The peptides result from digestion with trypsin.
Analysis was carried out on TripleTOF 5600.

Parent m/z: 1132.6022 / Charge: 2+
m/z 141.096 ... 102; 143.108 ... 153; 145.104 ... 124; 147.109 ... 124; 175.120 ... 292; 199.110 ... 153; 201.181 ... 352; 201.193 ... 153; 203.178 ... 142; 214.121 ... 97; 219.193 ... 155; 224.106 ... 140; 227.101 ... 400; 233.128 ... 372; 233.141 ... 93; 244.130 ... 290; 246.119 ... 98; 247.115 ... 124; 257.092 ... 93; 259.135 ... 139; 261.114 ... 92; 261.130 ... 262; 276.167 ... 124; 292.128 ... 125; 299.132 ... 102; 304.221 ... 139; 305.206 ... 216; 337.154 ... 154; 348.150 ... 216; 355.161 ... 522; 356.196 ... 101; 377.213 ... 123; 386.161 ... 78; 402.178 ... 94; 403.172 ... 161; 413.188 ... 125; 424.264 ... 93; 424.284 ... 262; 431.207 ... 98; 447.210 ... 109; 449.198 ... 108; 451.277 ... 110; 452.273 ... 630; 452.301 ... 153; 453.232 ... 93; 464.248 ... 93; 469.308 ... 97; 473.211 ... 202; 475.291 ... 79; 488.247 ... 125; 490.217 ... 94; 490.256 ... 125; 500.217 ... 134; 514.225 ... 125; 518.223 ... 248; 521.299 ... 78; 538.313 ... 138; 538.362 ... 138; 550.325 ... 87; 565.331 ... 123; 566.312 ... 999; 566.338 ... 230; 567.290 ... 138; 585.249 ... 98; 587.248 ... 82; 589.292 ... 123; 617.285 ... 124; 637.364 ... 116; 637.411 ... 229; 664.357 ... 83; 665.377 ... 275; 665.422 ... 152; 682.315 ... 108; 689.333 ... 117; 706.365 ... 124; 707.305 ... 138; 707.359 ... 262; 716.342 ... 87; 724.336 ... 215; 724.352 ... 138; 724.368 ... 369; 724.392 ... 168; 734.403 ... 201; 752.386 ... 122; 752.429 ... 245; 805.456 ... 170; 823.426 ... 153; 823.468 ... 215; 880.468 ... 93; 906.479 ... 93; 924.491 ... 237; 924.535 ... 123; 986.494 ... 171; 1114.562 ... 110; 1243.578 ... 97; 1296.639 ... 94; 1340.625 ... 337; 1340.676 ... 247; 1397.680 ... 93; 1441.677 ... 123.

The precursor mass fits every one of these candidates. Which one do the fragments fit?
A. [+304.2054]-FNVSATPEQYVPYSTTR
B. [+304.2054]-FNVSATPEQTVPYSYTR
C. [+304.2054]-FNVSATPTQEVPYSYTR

(A)
b and y ions with a match: 15 for A, 12 for B and 10 for C.

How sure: 99%
Ion assignments: 175.12 = y1, 259.14 = y2-NH3, 276.17 = y2, 337.15 = PEQ-H2O internal, 355.16 = PEQ internal, 377.21 = y3, 424.28 = a1, 452.27 = b1, 464.25 = y4, 488.25 = QYVP internal, 518.22 = PEQY internal, 706.37 = y6-H2O, 724.37 = y6, 734.40 = b4-H2O, 752.43 = b4, 805.46 = b5-H2O, 823.43 = y7, 823.47 = b5, 924.49 = b6, 986.49 = y8, 1114.56 = y9, 1243.58 = y10, 1340.63 = y11, 1441.68 = y12